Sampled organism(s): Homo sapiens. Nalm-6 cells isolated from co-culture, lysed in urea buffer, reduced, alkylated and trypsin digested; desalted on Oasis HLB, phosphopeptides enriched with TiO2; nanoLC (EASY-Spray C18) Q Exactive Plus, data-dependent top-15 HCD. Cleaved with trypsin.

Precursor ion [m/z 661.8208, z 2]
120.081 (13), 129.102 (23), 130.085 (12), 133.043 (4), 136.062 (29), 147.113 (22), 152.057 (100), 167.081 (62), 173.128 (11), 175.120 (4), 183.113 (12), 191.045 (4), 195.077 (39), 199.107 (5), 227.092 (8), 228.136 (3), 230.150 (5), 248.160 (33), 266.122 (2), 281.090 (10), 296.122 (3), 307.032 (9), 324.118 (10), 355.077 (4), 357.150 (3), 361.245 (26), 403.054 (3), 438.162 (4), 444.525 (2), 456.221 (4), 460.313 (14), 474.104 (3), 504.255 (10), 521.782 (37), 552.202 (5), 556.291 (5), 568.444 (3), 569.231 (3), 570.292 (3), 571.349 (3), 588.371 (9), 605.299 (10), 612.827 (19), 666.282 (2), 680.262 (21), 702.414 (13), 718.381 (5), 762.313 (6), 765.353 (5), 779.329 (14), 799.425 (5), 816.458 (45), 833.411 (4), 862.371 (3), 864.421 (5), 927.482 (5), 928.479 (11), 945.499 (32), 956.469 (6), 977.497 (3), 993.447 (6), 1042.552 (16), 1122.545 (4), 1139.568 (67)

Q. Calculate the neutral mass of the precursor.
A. 1321.627 Da, i.e. (m/z − 1.00728) × 2.

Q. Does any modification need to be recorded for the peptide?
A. Yes, the peptide is modified: phosphorylation on S2.

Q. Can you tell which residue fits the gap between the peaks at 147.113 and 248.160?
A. The distance between the peaks is 101.047, which fits the residue mass of threonine (T), 101.048.

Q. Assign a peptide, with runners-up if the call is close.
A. LS(ph)PENNQVLTK
Confidence: secure

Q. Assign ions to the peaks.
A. y7+ 816.458; y9++ 521.782; y2+ 248.160; y8+ 945.499; y3+ 361.245; y1-H2O+ 129.102; y1+ 147.113; p-H3PO4++ 612.827; y9+ 1042.552; y4+ 460.313; y6+ 702.414; b2-H3PO4+ 183.113; y1-NH3+ 130.085; y8-NH3+ 928.479; b2+ 281.090; y5+ 588.371; y7-NH3+ 799.425; b7-H3PO4+ 765.353; y2-H2O+ 230.150; y8-H2O+ 927.482; b8-H3PO4+ 864.421; y10-H3PO4++ 556.291; int. NNQV 456.221; b9-H3PO4+ 977.497; y5-NH3+ 571.349; int. NNQ 357.150
Looks chimeric with: FSHQASGFQC(cam)DLTTNNR, 3+, precursor 661.63. Ions: y1+ 175.120; y4+ 504.255; y5+ 605.299; y6+ 718.381; y7+ 833.411; y8+ 993.447